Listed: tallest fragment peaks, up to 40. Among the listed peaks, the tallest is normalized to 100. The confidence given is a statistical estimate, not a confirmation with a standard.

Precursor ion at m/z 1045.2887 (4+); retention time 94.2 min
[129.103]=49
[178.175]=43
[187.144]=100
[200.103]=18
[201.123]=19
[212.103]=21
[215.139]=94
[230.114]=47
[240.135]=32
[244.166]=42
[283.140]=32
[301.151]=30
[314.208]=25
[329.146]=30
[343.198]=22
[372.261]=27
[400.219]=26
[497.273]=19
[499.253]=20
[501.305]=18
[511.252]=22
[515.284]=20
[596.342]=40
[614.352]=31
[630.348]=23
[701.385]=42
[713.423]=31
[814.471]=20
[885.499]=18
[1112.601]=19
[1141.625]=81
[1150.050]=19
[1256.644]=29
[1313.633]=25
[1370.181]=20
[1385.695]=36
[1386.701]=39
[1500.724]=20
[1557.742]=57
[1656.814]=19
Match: TLVNSVVAQEAVTQIVEVGTM[+15.9949]VTHVGDENGQAAIAEEKPK
Certainty: 0.90
Mods: oxidation on M21
Molecular formula: C178H297N49O64S
Monoisotopic mass: 4177.1213 Da
Mass error: +1.1 ppm
Backbone bonds with an ion: 14 of 39
Fragment matches: 129.103 y1-H2O+, 187.144 a2+, 200.103 AQ internal, 201.123 VT internal, 212.103 TQ-H2O internal, 215.139 b2+, 230.114 TQ internal, 244.166 y2+, 283.140 VNS-H2O internal, 301.151 VNS internal, 314.208 b3+, 329.146 AQE internal, 343.198 TQI internal, 372.261 y3+, 400.219 VNSV internal, 497.273 b5-H2O+, 501.305 y4+, 515.284 b5+, 596.342 b6-H2O+, 614.352 b6+, 630.348 y5+, 701.385 y6+, 713.423 b7+, 814.471 y7+, 885.499 y8+, 1112.601 b11+, 1141.625 y11+

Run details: The peptides result from digestion with trypsin. Which instrument and fragmentation? Orbitrap Fusion Lumos and HCD.